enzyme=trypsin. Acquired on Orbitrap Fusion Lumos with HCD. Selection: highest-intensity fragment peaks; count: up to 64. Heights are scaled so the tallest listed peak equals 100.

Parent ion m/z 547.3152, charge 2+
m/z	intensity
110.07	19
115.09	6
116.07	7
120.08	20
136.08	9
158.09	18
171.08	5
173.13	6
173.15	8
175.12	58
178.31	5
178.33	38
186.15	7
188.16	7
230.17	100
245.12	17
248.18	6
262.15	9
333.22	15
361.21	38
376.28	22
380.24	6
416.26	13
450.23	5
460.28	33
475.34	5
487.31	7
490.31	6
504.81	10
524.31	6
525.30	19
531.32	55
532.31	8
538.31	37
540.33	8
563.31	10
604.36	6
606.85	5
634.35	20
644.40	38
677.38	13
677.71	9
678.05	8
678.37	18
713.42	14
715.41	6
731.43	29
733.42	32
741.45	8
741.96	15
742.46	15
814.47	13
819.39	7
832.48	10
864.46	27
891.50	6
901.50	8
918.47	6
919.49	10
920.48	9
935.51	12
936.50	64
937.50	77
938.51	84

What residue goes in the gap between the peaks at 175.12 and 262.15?
The gap equals 87.03 and corresponds to serine (S), which has a residue mass of 87.03.

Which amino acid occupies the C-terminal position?
R = arginine.

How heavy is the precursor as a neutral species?
Multiplying (m/z − 1.00728) by 2 gives a neutral mass of 1092.616 Da.

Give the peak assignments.
y1 at 175.12, y2 at 262.15, y4 at 450.23, y5 at 563.31, y6 at 634.35, y7 at 733.42, b1 at 361.21, b2 at 460.28, b3 at 531.32, b4 at 644.40, b5 at 731.43, b6 at 832.48, y1-NH3 at 158.09, y2-NH3 at 245.12, y7-H2O at 715.41, b5-H2O at 713.42, b6-H2O at 814.47, b7-H2O at 901.50, a1 at 333.22, precursor-H2O^2 at 538.31, whole tag at 230.17

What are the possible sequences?
[+229.1629]-MVALSTSR
ID confidence: 99%
Runners-up: none close

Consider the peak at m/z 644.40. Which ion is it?
It is b4 at m/z 644.40: the first 4 residues (MVAL), charge 1+.

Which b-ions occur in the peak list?
b1, b2, b3, b4, b5 and b6.